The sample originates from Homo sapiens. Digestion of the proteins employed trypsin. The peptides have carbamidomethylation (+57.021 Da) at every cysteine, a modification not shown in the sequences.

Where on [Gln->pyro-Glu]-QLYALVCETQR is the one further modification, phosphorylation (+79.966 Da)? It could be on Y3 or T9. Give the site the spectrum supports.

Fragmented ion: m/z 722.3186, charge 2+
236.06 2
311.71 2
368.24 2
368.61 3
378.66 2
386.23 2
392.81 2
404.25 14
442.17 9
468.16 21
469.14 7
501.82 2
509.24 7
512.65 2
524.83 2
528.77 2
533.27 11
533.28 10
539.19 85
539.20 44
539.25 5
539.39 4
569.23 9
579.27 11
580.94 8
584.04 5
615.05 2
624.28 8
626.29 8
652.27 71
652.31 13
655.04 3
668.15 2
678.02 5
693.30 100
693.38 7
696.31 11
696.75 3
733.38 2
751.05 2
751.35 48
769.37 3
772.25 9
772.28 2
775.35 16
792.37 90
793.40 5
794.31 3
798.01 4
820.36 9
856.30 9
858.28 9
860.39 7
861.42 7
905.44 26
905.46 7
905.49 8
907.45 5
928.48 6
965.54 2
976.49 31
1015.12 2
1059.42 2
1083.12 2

Modified at Y3: [Gln->pyro-Glu]-QLY[Phospho]ALVCETQR. A fit to b4 at 539.19, y5 at 693.30 and y6 at 792.37 is obtained with Y3 and not with T9.

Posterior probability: 99%
Fragment assignments: y5 = 693.30, y6 = 792.37, b4 = 539.19, b5 = 652.27, b6 = 751.35, y8 = 976.49, y7 = 905.44, b3 = 468.16, y6-17 = 775.35, y4 = 533.27, a5 = 624.28